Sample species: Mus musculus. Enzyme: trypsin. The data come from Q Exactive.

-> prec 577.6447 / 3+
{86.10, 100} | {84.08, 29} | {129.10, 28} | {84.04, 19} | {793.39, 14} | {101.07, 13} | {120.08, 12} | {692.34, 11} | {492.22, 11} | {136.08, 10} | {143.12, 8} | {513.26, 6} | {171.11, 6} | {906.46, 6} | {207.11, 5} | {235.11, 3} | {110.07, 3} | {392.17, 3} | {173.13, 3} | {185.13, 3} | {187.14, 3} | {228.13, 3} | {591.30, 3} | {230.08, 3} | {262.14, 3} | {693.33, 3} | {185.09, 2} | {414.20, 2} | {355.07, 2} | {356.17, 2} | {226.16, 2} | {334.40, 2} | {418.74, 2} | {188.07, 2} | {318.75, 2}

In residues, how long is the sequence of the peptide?
It has 16 residues.

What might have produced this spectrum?
1. VADNLAIQLTTVTEDK (confident, 99%)

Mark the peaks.
ion	m/z
L/I immonium	86.10
K-NH3 immonium	84.08
y1-H2O	129.10
E-H2O immonium	84.04
y7	793.39
Q immonium	101.07
y6	692.34
y4	492.22
a2	143.12
b5	513.26
b2	171.11
y8	906.46
internal LA	185.13
internal NL	228.13
y5	591.30
internal DN	230.08
y2	262.14

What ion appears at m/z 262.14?
m/z 262.14: y2, the last 2 residues (DK), charge 1+.